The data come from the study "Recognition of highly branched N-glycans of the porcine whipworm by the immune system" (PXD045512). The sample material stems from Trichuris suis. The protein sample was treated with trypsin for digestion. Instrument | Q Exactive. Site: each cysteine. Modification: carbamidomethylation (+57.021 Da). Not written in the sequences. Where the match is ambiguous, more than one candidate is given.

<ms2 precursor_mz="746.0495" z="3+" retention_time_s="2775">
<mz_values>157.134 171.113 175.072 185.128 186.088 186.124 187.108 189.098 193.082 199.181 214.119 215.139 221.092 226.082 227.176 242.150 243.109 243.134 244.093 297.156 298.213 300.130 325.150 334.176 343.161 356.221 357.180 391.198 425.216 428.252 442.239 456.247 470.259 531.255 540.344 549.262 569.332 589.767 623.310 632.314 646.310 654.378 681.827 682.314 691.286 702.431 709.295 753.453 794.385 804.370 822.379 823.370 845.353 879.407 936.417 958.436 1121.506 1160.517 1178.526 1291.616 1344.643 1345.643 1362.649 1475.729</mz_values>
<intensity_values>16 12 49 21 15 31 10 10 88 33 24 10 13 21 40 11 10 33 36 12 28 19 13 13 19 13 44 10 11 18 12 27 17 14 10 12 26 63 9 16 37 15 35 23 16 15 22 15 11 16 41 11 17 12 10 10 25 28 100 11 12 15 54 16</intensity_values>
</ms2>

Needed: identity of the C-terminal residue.
Serine (S).

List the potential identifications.
YGIGSACIGGGQGIAILLENVSS [0.99]

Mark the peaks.
193.082 is y2, 221.092 is b2, 334.176 is b3, 391.198 is b4, 549.262 is b6, 709.295 is b7, 822.379 is b8, 879.407 is b9, 936.417 is b10, 1121.506 is b12, 1178.526 is b13, 1291.616 is b14, 1362.649 is b15, 1475.729 is b16, 175.072 is y2-H2O, 531.255 is b6-H2O, 691.286 is b7-H2O, 804.370 is b8-H2O, 1160.517 is b13-H2O, 1344.643 is b15-H2O, 794.385 is a8, 242.150 is internal GIA, 243.109 is internal GGQ, 298.213 is internal IAI, 300.130 is internal GGGQ, 325.150 is internal ENV-H2O, 343.161 is internal ENV, 356.221 is internal LLE, 357.180 is internal LEN, 456.247 is internal LENV, 470.259 is internal LLEN, 1345.643 is b15-H2O iso1

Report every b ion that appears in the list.
b2, b3, b4, b6, b7, b8, b9, b10, b12, b13, b14, b15 and b16.

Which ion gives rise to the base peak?
m/z 1178.526 represents b13, namely the first 13 residues (YGIGSACIGGGQG), charge 1+.